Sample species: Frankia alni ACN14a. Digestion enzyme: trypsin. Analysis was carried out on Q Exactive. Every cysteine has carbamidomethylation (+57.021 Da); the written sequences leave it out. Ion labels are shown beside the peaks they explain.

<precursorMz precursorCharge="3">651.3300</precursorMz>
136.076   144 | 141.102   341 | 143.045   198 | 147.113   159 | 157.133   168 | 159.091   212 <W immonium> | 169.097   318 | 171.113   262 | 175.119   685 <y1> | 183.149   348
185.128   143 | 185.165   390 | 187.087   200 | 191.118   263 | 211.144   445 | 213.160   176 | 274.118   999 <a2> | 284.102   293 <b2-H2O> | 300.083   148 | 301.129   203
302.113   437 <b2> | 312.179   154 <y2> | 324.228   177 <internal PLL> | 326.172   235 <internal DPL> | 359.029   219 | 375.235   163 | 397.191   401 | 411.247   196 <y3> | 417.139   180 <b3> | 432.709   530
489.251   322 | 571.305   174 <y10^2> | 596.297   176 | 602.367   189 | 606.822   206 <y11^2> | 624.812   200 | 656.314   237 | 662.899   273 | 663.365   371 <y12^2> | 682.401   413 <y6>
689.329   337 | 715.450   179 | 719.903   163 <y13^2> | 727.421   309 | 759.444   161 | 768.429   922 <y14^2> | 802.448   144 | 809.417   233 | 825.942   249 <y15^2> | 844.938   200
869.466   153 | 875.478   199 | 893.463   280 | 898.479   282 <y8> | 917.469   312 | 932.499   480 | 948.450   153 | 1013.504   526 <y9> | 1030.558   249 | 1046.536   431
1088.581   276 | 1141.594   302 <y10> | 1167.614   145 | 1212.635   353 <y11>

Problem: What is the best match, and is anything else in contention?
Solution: DWDPLLAKDTDGTLVHR, fairly high

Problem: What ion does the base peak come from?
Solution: The ion a2 gives the peak at m/z 274.118; it corresponds to the first 2 residues (DW), charge 1+, minus CO.